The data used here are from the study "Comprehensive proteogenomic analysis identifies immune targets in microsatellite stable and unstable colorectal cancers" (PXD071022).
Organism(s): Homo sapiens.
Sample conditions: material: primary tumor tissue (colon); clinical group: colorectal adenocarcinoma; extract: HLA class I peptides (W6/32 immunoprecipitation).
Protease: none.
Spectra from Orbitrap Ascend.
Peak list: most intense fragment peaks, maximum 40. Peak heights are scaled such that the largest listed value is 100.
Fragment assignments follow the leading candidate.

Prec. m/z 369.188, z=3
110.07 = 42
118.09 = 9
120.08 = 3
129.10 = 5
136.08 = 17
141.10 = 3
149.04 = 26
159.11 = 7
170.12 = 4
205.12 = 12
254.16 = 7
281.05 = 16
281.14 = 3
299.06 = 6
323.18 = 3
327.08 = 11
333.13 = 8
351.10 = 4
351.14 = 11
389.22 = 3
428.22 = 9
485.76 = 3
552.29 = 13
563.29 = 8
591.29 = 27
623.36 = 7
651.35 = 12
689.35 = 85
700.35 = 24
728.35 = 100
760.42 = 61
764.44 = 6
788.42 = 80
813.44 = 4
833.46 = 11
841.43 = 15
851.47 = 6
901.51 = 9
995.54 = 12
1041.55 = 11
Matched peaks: imm(H) (110.07), y1 (118.09), imm(Y) (136.08), b2 (254.16), b3-18 (323.18), b4 (428.22), a5 (563.29), b5 (591.29), a6 (700.35), b6 (728.35), a7 (813.44), b7 (841.43)
Interpretation: RPSSYHIM[Oxidation]V (near certain)
Modifications: oxidation on M8
Formula: C48H76N14O14S
Calculated mass: 1104.5386 Da
Cleavages seen: 6 of 8
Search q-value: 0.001
Taxon: Homo sapiens